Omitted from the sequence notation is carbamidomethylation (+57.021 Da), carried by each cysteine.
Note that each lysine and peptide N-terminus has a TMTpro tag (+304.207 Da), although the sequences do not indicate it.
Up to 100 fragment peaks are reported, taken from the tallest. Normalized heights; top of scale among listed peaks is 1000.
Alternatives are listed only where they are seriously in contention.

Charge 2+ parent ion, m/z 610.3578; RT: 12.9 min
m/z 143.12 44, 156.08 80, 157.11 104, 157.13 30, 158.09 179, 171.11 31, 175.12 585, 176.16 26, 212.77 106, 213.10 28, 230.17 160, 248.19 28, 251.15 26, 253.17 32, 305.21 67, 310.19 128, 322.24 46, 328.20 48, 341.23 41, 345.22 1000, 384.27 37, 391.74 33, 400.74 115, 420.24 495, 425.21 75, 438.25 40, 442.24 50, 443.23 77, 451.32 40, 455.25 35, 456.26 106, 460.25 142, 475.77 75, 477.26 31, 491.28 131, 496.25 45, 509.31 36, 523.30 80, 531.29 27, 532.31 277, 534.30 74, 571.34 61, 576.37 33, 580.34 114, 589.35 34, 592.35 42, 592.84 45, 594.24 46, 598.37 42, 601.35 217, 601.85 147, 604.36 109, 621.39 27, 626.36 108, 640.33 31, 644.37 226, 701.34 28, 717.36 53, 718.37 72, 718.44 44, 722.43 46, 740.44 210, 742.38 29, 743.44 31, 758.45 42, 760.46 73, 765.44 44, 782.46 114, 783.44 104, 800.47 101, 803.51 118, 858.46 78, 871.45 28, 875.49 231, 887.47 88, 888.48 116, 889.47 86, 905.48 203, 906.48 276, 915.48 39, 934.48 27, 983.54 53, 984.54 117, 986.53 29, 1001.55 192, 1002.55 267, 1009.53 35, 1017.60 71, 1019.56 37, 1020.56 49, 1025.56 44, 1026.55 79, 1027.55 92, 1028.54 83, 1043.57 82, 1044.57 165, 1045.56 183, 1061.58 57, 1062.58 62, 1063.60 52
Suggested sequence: DAIRDGLR - fairly high or DALRDGLR - very low
Mods: only the fixed ones
Molecular formula: C45[13C]7H91N15[15N]2O16
Bond coverage: 6 of 7
Annotation, taking the likeliest candidate:
internal GL-CO 143.12
y(1)-H2O 157.11
y(1)-NH3 158.09
internal GL 171.11
y(1) 175.12
cleaved tag 305.21
y(3)-NH3 328.20
internal AIR 341.23
y(3) 345.22
y(7)-H2O(2+) 391.74
y(7)(2+) 400.74
b(1) 420.24
b(5)(2+) 438.25
y(4)-H2O 442.24
y(4)-NH3 443.23
internal AIRD 456.26
y(4) 460.25
b(2) 491.28
b(7)(2+) 523.30
a(3) 576.37
parent-H2O(2+) 601.35
parent-NH3(2+) 601.85
b(3) 604.36
b(4)-NH3 743.44
b(4) 760.46
y(7)-H2O 782.46
y(7)-NH3 783.44
y(7) 800.47
b(5)-NH3 858.46
b(5) 875.49
b(6)-NH3 915.48

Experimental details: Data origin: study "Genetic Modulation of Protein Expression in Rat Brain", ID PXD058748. The sample was taken from Rattus norvegicus. Conditions of this sample: material: whole brain. The protease used was trypsin. Instrument and fragmentation method: Orbitrap Fusion, HCD.